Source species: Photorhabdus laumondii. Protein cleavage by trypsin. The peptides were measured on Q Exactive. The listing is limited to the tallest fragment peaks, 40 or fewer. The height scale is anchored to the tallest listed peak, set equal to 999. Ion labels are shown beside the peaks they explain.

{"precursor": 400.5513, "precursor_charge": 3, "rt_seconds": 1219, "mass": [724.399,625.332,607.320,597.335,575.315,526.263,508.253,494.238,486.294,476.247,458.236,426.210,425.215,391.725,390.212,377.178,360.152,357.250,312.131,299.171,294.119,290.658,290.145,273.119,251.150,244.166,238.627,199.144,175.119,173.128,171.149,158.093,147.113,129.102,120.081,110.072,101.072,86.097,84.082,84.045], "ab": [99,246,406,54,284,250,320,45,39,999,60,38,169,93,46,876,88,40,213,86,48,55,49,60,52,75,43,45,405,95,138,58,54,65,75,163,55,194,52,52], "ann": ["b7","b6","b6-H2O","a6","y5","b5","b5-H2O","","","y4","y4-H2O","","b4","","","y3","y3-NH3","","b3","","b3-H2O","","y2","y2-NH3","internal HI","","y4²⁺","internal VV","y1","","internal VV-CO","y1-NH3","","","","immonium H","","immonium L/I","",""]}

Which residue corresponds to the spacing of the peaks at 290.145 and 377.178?
Taking the difference yields 87.033, in agreement with serine (S), residue mass 87.032.

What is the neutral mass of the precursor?
First m/z − 1.00728, then × 3: 1198.632 Da.

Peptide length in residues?
It contains 11 residues.

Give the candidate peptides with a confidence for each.
SSHITVVVSDR (confident)

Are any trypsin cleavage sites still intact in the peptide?
The peptide contains none.

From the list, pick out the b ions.
b3, b4, b5, b6 and b7.

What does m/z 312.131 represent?
At m/z 312.131 the ion is b3, which denotes the first 3 residues (SSH), charge 1+.

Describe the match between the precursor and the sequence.
Calculated m/z: 400.5508; error: +1.2 ppm.